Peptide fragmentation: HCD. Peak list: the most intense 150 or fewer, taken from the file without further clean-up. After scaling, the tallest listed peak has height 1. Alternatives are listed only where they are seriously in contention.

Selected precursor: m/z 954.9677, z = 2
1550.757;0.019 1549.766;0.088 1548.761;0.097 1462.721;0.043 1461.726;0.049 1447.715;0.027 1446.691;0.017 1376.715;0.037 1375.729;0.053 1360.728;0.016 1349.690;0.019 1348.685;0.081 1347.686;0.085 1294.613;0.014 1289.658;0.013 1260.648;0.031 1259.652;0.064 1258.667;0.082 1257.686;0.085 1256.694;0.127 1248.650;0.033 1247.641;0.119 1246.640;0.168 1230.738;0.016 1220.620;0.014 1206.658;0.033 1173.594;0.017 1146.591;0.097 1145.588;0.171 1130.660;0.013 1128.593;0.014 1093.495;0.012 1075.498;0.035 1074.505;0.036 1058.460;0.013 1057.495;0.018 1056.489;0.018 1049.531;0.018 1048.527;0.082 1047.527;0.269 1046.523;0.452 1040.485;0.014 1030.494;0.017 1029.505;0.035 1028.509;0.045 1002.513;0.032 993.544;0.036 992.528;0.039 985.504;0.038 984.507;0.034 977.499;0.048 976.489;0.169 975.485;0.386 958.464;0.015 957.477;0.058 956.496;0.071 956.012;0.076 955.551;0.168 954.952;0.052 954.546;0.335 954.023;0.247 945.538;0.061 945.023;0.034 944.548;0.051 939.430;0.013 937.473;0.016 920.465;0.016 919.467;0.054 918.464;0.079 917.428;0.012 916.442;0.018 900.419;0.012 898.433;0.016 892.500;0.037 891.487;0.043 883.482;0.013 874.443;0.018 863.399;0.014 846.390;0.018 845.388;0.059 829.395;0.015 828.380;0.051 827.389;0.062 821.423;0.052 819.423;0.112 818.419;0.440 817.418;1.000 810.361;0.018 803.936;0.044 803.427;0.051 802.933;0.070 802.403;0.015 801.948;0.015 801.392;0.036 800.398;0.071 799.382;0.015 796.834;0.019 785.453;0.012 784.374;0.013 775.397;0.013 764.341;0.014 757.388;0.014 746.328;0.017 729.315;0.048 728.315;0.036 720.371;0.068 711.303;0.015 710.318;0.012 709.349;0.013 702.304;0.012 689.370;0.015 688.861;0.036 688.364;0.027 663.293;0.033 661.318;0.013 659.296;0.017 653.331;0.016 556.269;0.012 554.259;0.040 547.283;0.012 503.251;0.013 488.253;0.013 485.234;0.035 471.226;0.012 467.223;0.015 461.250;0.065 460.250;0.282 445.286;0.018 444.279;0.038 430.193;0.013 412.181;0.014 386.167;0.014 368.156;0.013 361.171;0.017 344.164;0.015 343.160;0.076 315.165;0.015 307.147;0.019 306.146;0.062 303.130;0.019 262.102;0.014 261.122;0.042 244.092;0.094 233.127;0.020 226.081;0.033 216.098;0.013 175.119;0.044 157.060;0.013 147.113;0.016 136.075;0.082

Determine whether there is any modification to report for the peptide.
Nope.

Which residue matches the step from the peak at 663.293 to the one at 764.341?
The distance between the peaks is 101.048, which fits the residue mass of threonine (T), 101.048.

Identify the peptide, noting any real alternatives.
SSSVSNTTVAGTPPYPTSR
Confidence: very strong

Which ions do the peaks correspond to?
136.075 [immonium Y], 157.060 [b2-H2O], 175.119 [y1], 216.098 [int(NT)], 233.127 [int(PY-CO)], 244.092 [b3-H2O], 261.122 [int(PY)], 262.102 [b3], 303.130 [int(SNT)], 343.160 [b4-H2O], 344.164 [b4-H2O isotope], 361.171 [b4], 430.193 [b5-H2O], 460.250 [y4], 461.250 [y4 isotope], 663.293 [b7], 720.371 [y6], 746.328 [b8-H2O], 764.341 [b8], 800.398 [y7-NH3], 817.418 [y7], 818.419 [y7 isotope], 819.423 [y7 2nd isotope], 916.442 [b10-H2O], 918.464 [y8], 919.467 [y8 isotope], 920.465 [y8 2nd isotope], 957.477 [y9-H2O], 958.464 [y9-NH3], 975.485 [y9], 976.489 [y9 isotope], 977.499 [y9 2nd isotope], 1028.509 [y10-H2O], 1029.505 [y10-H2O isotope], 1046.523 [y10], 1047.527 [y10 isotope], 1048.527 [y10 2nd isotope], 1049.531 [y10 3rd isotope], 1074.505 [b12-H2O], 1145.588 [y11], 1146.591 [y11 isotope], 1246.640 [y12], 1247.641 [y12 isotope], 1248.650 [y12 2nd isotope], 1347.686 [y13], 1348.685 [y13 isotope], 1349.690 [y13 2nd isotope], 1461.726 [y14], 1462.721 [y14 isotope], 1548.761 [y15], 1549.766 [y15 isotope], 1550.757 [y15 2nd isotope]

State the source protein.
Telomere-associated protein RIF1 (RIF1, Q5UIP0), residues 1199 to 1217.

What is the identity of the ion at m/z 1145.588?
The ion observed at m/z 1145.588 is y11. It represents the last 11 residues (VAGTPPYPTSR), charge 1+.